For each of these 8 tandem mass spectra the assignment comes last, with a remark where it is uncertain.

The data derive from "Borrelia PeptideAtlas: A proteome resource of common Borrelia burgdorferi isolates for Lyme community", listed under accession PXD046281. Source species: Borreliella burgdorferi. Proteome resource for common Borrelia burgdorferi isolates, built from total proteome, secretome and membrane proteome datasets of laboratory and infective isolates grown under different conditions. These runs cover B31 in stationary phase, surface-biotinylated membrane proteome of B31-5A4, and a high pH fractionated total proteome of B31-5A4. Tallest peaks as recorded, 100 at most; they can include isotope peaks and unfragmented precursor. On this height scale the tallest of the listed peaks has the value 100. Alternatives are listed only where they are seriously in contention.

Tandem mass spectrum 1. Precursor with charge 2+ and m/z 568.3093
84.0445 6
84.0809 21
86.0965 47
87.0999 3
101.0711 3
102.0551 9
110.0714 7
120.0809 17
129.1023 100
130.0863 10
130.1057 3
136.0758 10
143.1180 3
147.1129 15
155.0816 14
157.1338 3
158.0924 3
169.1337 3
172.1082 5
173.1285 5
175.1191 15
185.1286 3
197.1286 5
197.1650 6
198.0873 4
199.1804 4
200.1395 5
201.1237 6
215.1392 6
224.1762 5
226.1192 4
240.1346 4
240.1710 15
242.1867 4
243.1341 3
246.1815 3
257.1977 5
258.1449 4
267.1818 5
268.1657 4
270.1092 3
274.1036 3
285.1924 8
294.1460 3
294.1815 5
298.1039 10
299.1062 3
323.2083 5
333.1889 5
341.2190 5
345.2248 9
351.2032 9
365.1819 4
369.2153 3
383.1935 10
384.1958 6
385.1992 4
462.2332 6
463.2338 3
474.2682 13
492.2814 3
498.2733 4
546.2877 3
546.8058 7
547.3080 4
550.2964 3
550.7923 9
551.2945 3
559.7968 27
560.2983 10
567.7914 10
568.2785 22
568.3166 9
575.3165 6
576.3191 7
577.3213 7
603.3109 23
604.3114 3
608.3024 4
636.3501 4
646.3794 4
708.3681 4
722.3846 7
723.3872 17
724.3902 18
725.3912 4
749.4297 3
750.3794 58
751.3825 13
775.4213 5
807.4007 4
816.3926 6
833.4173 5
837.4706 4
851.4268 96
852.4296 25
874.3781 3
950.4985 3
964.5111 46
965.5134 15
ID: no confident match
Precursor neutral mass: 1134.604 Da

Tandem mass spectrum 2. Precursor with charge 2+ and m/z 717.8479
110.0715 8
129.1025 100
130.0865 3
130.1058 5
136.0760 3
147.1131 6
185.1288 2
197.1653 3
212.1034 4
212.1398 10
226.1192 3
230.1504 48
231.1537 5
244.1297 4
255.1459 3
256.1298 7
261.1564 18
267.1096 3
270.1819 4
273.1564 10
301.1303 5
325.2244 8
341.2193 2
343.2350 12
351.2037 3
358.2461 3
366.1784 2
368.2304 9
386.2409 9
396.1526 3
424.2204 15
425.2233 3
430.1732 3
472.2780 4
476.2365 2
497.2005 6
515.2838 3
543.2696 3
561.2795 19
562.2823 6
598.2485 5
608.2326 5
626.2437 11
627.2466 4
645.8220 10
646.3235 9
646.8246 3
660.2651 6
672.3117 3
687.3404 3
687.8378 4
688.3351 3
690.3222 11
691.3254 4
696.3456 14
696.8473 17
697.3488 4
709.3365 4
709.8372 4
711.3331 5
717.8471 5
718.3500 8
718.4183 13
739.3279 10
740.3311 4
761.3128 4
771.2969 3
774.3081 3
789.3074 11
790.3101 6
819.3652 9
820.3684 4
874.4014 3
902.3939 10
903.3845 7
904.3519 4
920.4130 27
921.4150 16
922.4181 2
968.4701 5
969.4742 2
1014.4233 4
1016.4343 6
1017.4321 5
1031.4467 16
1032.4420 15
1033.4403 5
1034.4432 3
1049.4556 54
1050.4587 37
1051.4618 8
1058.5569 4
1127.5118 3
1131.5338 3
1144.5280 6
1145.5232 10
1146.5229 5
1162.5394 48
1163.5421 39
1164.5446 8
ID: [Acetyl]-TKIETEEHYNK as its M+1 isotope
Match confidence: near certain, 99%
Cleavages seen: 10 of 10; Precursor neutral mass: 1433.681 Da (M+1 peak)
Fragment assignments: {"129.1025": "y1-H2O", "1049.4556": "y8", "1162.5394": "y9", "1163.5421": "y9 isotope", "1050.4587": "y8 isotope", "920.4130": "y7", "561.2795": "y4", "261.1564": "y2", "1031.4467": "y8-H2O", "921.4150": "y7 isotope", "424.2204": "y3", "1032.4420": "y8-H2O isotope", "690.3222": "y5", "902.3939": "y7-H2O", "1145.5232": "y9-NH3", "645.8220": "y10++", "646.3235": "y10++ isotope", "819.3652": "y6", "110.0715": "imm(H)", "1164.5446": "y9 2nd isotope", "1051.4618": "y8 2nd isotope", "903.3845": "y7-NH3", "1144.5280": "y9-H2O", "147.1131": "y1", "497.2005": "internal-TEEH", "562.2823": "y4 isotope", "301.1303": "internal-HY", "1146.5229": "y9-NH3 isotope", "130.1058": "y1-H2O isotope", "1033.4403": "y8-H2O 2nd isotope", "820.3684": "y6 isotope", "691.3254": "y5 isotope", "244.1297": "y2-NH3", "472.2780": "internal-KIET", "425.2233": "y3 isotope", "1034.4432": "y8-H2O 3rd isotope", "130.0865": "y1-NH3", "136.0760": "imm(Y)", "543.2696": "y4-H2O", "267.1096": "internal-EH", "430.1732": "internal-EHY", "672.3117": "y5-H2O", "396.1526": "internal-EEH", "646.8246": "y10++ 2nd isotope", "922.4181": "y7 2nd isotope"}

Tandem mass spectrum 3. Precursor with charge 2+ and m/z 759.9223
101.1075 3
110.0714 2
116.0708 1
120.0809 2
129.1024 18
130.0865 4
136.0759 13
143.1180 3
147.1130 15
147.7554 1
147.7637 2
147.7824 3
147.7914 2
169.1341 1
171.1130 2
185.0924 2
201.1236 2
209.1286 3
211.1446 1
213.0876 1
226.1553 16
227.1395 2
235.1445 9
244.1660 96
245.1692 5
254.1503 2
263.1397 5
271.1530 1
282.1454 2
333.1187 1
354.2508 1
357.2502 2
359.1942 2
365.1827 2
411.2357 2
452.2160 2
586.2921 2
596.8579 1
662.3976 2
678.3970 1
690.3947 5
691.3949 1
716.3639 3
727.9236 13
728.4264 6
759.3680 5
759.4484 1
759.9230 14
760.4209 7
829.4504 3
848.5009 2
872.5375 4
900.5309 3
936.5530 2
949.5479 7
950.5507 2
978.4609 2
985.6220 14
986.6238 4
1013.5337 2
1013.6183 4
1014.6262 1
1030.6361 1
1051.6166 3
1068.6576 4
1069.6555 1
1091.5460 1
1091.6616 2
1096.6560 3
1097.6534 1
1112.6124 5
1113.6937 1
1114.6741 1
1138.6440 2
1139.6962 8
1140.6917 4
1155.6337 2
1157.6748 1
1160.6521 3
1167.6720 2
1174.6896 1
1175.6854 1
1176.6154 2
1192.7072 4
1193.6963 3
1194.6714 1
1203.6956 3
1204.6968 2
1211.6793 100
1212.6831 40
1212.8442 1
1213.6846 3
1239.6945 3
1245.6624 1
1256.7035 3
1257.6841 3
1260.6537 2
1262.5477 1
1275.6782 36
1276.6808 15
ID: VYTGIRPLIM[Oxidation]DPK
Match confidence: near certain, 99%
Cleavages seen: 7 of 12; Precursor neutral mass: 1517.830 Da
Fragment assignments: {"1211.6793": "b11-CH4SO", "244.1660": "y2", "1212.6831": "b11-CH4SO isotope", "1275.6782": "b11", "129.1024": "y1-H2O", "226.1553": "y2-H2O", "147.1130": "y1", "1276.6808": "b11 isotope", "985.6220": "a9", "759.9230": "prec++", "136.0759": "imm(Y)", "727.9236": "prec-CH4SO++", "235.1445": "a2", "760.4209": "prec++ isotope", "728.4264": "prec-CH4SO++ isotope", "263.1397": "b2", "690.3947": "b6", "245.1692": "y2 isotope", "986.6238": "a9 isotope", "1192.7072": "y11-CH4SO", "130.0865": "y1-NH3", "872.5375": "a8", "1013.6183": "b9", "1096.6560": "b10-CH4SO", "1256.7035": "y11", "1160.6521": "b10", "1213.6846": "b11-CH4SO 2nd isotope", "1193.6963": "y11-CH4SO isotope", "829.4504": "y7", "143.1180": "internal-GI-CO", "900.5309": "b8", "101.1075": "imm(K)", "227.1395": "y2-NH3", "586.2921": "internal-PLIM[Oxidation]D", "359.1942": "y3", "1091.6616": "y10-CH4SO", "185.0924": "internal-DP-CO", "662.3976": "a6", "171.1130": "internal-GI", "213.0876": "internal-DP", "211.1446": "internal-PL", "1097.6534": "b10-CH4SO isotope", "1014.6262": "b9 isotope", "691.3949": "b6 isotope"}

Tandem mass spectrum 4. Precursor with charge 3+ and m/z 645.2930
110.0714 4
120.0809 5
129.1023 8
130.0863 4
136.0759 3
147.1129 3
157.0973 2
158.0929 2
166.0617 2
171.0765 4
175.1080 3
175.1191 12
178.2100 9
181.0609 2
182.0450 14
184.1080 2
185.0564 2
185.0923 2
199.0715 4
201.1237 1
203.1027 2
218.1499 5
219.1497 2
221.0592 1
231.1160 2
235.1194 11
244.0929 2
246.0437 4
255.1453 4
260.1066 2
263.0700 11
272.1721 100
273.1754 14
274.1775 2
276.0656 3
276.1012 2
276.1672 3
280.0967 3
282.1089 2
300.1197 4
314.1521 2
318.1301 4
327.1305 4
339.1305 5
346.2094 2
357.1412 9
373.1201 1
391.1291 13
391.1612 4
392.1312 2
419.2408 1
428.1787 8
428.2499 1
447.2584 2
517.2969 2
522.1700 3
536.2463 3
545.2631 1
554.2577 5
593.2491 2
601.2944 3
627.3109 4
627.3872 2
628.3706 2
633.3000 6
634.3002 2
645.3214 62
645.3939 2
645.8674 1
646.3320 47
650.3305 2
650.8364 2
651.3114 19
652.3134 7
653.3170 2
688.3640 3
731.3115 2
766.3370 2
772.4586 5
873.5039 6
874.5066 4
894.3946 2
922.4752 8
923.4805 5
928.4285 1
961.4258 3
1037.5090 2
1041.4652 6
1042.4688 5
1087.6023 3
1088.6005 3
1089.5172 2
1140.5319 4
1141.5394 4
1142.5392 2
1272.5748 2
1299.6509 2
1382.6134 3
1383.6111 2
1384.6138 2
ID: DM[Oxidation]QMVFQDPHTSLDPR as its M+1 isotope
Match confidence: near certain, 99%
Cleavages seen: 8 of 15; Precursor neutral mass: 1932.857 Da (M+1 peak)
Fragment assignments: {"272.1721": "y2", "651.3114": "internal-PHTSLD", "273.1754": "y2 isotope", "391.1291": "b3", "175.1191": "y1", "263.0700": "b2", "922.4752": "y8", "652.3134": "internal-PHTSLD isotope", "120.0809": "imm(F)", "923.4805": "y8 isotope", "327.1305": "b3-CH4SO", "199.0715": "b2-CH4SO", "110.0714": "imm(H)", "255.1453": "y2-NH3", "391.1612": "internal-FQD", "522.1700": "b4", "688.3640": "y6", "392.1312": "b3 isotope", "653.3170": "internal-PHTSLD 2nd isotope", "158.0929": "y1-NH3", "1037.5090": "y9", "274.1775": "y2 2nd isotope", "373.1201": "b3-H2O"}

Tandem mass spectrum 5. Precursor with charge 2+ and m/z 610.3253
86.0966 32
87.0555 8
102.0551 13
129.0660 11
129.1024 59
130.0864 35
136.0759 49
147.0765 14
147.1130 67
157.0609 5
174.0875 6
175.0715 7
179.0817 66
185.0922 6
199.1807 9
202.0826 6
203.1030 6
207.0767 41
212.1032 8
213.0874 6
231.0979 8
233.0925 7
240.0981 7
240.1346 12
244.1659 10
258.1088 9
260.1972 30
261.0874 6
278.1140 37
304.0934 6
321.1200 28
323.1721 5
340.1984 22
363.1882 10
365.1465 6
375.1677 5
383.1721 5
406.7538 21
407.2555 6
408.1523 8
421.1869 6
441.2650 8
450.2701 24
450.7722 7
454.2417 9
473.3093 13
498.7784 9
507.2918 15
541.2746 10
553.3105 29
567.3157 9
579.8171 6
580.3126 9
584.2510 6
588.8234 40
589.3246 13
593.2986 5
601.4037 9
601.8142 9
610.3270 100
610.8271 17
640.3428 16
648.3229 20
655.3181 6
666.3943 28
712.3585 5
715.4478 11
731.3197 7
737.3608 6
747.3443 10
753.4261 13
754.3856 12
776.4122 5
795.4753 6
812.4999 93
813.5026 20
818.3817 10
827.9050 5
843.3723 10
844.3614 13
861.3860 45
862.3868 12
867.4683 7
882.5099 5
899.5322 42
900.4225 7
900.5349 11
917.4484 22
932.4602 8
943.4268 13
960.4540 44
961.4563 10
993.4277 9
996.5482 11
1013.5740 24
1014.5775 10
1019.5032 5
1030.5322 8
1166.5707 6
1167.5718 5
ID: [Acetyl]-YN[Deamidated]SPNKNVIK
Match confidence: very likely, 85%
Alternatives: [Acetyl]-YNSPNKNVIK as its M+1 isotope, long shot, 5%
The extra dalton could be deamidation or an isotope peak.
Cleavages seen: 7 of 9; Precursor neutral mass: 1218.636 Da
Fragment assignments (top candidate): {"610.3270": "prec++", "812.4999": "y7", "147.1130": "y1", "129.1024": "y1-H2O", "136.0759": "imm(Y)", "899.5322": "y8", "130.0864": "y1-NH3", "86.0966": "imm(L/I)", "260.1972": "y2", "553.3105": "internal-PNKNV", "666.3943": "internal-PNKNVI", "450.2701": "y8++", "340.1984": "internal-PNK", "406.7538": "y7++", "813.5026": "y7 isotope", "610.8271": "prec++ isotope", "473.3093": "y4", "943.4268": "b8-NH3", "900.5349": "y8 isotope", "996.5482": "y9-H2O", "715.4478": "y6", "843.3723": "b7-H2O", "454.2417": "internal-PNKN", "498.7784": "y9-H2O++", "601.4037": "y5", "87.0555": "imm(N)", "212.1032": "internal-PN", "441.2650": "y8-H2O++", "450.7722": "y8++ isotope", "795.4753": "y7-NH3", "407.2555": "y7++ isotope", "185.0922": "internal-SP", "882.5099": "y8-NH3"}

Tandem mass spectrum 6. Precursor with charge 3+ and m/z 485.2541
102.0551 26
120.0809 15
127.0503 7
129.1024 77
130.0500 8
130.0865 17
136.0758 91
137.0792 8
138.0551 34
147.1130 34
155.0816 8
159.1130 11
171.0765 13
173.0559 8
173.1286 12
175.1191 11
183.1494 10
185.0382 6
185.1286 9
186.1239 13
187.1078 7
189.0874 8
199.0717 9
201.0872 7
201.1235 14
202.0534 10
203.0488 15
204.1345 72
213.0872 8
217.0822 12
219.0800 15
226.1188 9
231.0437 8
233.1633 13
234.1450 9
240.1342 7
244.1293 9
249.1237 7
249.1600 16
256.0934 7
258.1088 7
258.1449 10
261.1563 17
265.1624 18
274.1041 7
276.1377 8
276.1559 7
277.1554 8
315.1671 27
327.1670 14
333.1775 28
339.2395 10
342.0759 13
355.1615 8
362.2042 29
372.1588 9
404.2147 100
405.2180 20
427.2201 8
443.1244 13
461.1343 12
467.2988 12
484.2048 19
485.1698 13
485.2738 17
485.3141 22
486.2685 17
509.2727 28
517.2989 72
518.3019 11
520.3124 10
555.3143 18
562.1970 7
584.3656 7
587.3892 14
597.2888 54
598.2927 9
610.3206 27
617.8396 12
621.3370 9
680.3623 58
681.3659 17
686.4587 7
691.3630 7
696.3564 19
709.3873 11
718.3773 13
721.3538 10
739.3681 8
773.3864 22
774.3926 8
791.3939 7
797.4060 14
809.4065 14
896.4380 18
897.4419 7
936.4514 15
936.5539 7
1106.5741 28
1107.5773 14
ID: AM[Oxidation]KPLSEYLAEGK as its M+1 isotope
Match confidence: near certain, 99%
Cleavages seen: 11 of 12; Precursor neutral mass: 1452.740 Da (M+1 peak)
Fragment assignments: {"404.2147": "y4", "136.0758": "imm(Y)", "129.1024": "y1-H2O", "517.2989": "y5", "204.1345": "y2", "680.3623": "y6", "147.1130": "y1", "1106.5741": "y10", "333.1775": "y3", "315.1671": "y3-H2O", "102.0551": "imm(E)", "773.3864": "b7", "405.2180": "y4 isotope", "896.4380": "y8", "130.0865": "y1-NH3", "681.3659": "y6 isotope", "486.2685": "internal-M[Oxidation]KPL", "249.1600": "internal-YL-CO", "936.4514": "b8", "219.0800": "b2", "1107.5773": "y10 isotope", "201.1235": "internal-LS", "809.4065": "y7", "186.1239": "y2-H2O", "217.0822": "internal-SE", "173.1286": "internal-LS-CO", "617.8396": "y11++", "518.3019": "y5 isotope", "709.3873": "b7-CH4SO", "339.2395": "internal-KPL", "185.1286": "internal-LA", "199.0717": "internal-SE-H2O", "155.0816": "b2-CH4SO", "277.1554": "internal-YL", "189.0874": "internal-SE-CO", "276.1377": "internal-M[Oxidation]K", "774.3926": "b7 isotope", "427.2201": "internal-PLSE", "137.0792": "imm(Y) isotope", "691.3630": "y12++", "201.0872": "internal-AE", "187.1078": "y2-NH3", "258.1088": "internal-AEG", "897.4419": "y8 isotope", "791.3939": "y7-H2O"}

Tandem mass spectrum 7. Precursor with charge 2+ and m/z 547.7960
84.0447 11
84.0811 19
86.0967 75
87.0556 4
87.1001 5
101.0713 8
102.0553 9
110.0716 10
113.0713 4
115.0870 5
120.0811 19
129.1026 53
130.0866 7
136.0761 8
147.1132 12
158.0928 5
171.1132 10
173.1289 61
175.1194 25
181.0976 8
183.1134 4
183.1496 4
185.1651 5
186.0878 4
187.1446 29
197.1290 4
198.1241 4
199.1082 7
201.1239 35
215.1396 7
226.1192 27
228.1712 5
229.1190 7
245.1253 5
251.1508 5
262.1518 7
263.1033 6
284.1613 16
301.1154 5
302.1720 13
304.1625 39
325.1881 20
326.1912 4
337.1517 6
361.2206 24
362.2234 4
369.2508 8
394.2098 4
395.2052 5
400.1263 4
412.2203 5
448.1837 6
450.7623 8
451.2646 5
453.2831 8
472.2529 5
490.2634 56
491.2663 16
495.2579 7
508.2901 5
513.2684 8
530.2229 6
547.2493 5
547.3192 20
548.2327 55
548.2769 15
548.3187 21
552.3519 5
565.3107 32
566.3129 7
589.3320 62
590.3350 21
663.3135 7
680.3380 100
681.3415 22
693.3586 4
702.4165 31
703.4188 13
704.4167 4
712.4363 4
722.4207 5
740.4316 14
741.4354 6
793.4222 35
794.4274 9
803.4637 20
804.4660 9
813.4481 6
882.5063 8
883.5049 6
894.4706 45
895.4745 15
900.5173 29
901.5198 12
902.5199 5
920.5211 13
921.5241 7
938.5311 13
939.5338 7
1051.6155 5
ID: SLTIN[Deamidated]GIGYR
Match confidence: near certain, 99%
Cleavages seen: 7 of 9; Precursor neutral mass: 1093.577 Da
Fragment assignments: {"680.3380": "y6", "86.0967": "imm(L/I)", "173.1289": "a2", "894.4706": "y8", "793.4222": "y7", "201.1239": "b2", "565.3107": "y5", "175.1194": "y1", "681.3415": "y6 isotope", "284.1613": "b3-H2O", "895.4745": "y8 isotope", "302.1720": "b3", "794.4274": "y7 isotope", "136.0761": "imm(Y)", "566.3129": "y5 isotope", "663.3135": "y6-NH3", "158.0928": "y1-NH3", "395.2052": "y3", "508.2901": "y4", "87.1001": "imm(L/I) isotope", "183.1134": "b2-H2O"}

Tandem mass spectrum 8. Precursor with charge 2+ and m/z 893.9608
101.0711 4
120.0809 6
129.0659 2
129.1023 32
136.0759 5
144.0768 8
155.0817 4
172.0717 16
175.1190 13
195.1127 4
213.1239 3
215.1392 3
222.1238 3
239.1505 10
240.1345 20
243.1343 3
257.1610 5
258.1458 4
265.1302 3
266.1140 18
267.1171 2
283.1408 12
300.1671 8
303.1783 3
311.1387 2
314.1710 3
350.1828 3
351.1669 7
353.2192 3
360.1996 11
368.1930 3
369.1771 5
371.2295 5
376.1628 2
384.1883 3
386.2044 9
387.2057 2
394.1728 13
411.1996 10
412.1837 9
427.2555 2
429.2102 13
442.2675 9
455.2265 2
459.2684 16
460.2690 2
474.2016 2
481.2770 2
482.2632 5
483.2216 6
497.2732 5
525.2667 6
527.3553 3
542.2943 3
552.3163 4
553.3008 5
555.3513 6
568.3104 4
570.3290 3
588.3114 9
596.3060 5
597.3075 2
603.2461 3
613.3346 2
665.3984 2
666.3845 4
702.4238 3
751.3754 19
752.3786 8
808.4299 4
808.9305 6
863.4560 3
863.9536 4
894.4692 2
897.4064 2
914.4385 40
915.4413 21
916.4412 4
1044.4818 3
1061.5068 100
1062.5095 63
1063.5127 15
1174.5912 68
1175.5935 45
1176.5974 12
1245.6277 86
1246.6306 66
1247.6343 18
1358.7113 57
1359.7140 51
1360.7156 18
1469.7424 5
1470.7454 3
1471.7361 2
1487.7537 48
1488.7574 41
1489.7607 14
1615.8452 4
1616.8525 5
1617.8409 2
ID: [Acetyl]-Q[Deamidated]KELAIFYYEVGQR
Match confidence: very likely, 90%
Cleavages seen: 13 of 13; Precursor neutral mass: 1785.907 Da
Fragment assignments: {"1061.5068": "y8", "1245.6277": "y10", "1174.5912": "y9", "1246.6306": "y10 isotope", "1062.5095": "y8 isotope", "1358.7113": "y11", "1359.7140": "y11 isotope", "1487.7537": "y12", "1175.5935": "y9 isotope", "1488.7574": "y12 isotope", "914.4385": "y7", "915.4413": "y7 isotope", "240.1345": "internal-KE-H2O", "751.3754": "y6", "1360.7156": "y11 2nd isotope", "1247.6343": "y10 2nd isotope", "459.2684": "y4", "1063.5127": "y8 2nd isotope", "1489.7607": "y12 2nd isotope", "175.1190": "y1", "1176.5974": "y9 2nd isotope", "283.1408": "internal-FY-CO", "360.1996": "y3", "588.3114": "y5", "442.2675": "internal-KELA", "752.3786": "y6 isotope", "808.9305": "y13++ isotope", "120.0809": "imm(F)", "371.2295": "internal-KEL", "136.0759": "imm(Y)", "1616.8525": "y13 isotope", "1469.7424": "y12-H2O", "258.1458": "internal-KE", "1615.8452": "y13", "808.4299": "y13++", "916.4412": "y7 2nd isotope", "101.0711": "imm(Q)", "1470.7454": "y12-H2O isotope", "1044.4818": "y8-NH3", "314.1710": "internal-ELA", "243.1343": "internal-EL", "353.2192": "internal-KEL-H2O", "215.1392": "internal-EL-CO", "603.2461": "internal-FYYE", "303.1783": "y2", "311.1387": "internal-FY", "1617.8409": "y13 2nd isotope", "460.2690": "y4 isotope", "1471.7361": "y12-H2O 2nd isotope", "897.4064": "y7-NH3", "427.2555": "internal-ELAI", "474.2016": "internal-FYY"}